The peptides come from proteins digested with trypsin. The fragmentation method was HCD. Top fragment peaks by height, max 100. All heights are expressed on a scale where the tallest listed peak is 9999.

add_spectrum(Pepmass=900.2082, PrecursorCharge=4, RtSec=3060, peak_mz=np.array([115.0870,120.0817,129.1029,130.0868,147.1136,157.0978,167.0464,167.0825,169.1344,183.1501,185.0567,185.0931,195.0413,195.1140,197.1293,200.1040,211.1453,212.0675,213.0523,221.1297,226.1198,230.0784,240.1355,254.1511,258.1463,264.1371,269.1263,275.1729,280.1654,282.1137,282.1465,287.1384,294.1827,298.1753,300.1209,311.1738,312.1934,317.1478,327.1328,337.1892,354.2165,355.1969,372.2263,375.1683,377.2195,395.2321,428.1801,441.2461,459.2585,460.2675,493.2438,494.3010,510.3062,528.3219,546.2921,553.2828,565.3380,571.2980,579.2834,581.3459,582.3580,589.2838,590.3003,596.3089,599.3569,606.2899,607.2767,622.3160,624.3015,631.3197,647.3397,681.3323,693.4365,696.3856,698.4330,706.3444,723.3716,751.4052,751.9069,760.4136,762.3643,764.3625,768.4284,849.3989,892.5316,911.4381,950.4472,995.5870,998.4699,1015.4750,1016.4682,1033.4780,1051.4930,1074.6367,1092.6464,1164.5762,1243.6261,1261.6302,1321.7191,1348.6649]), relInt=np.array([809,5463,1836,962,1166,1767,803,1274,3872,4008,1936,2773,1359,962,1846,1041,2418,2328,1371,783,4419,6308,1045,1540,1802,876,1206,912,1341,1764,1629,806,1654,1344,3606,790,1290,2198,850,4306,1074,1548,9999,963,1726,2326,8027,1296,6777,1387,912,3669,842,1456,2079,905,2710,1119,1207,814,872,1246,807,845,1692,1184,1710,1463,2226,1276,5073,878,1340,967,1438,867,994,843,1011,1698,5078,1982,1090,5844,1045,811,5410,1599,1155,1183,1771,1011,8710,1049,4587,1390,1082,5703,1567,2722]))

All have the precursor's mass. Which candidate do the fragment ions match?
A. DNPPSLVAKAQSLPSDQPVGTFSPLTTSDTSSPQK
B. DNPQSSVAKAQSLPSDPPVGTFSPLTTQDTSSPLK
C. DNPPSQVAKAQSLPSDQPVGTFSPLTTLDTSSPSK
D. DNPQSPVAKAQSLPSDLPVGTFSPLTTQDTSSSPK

A = DNPPSLVAKAQSLPSDQPVGTFSPLTTSDTSSPQK. Matched b and y fragment ions: 19 for A, 3 for B, 3 for C and 10 for D.

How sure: high, 99%
Annotated peaks:
120.0817 → imm F
129.1029 → y1-H2O
130.0868 → y1-NH3
147.1136 → y1
157.0978 → VG internal
167.0825 → PS-H2O internal
169.1344 → PV-CO internal
183.1501 → LP-CO internal
185.0931 → PS internal
195.1140 → PP internal
197.1293 → PV internal
200.1040 → AQ internal
211.1453 → LP internal
212.0675 → b2-H2O
213.0523 → b2-NH3
221.1297 → y4-H2O^2+
226.1198 → QP internal
230.0784 → b2
254.1511 → PVG internal
258.1463 → y2-NH3
264.1371 → PPS-H2O internal
269.1263 → AQS-H2O internal
275.1729 → y2
280.1654 → PSL-H2O internal
282.1465 → PPS internal
287.1384 → AQS internal
294.1827 → PLT-H2O internal
298.1753 → PSL internal
300.1209 → PSD internal
312.1934 → PLT internal
327.1328 → b3
354.2165 → y3-H2O
355.1969 → y3-NH3
372.2263 → y3
395.2321 → PPSL internal
428.1801 → PSDQ internal
441.2461 → y4-H2O
459.2585 → y4
494.3010 → PPSLV internal
546.2921 → y5
565.3380 → PPSLVA internal
596.3089 → b12-NH3^2+
606.2899 → b6-H2O
607.2767 → b6-NH3
622.3160 → y12-H2O^2+
624.3015 → b6
631.3197 → y12^2+
647.3397 → y6
706.3444 → b7-NH3
723.3716 → b7
762.3643 → y7
849.3989 → y8
950.4472 → y9
1033.4780 → y10-H2O
1051.4930 → y10
1164.5762 → y11
1243.6261 → y12-H2O
1261.6302 → y12
1321.7191 → b13
1348.6649 → y13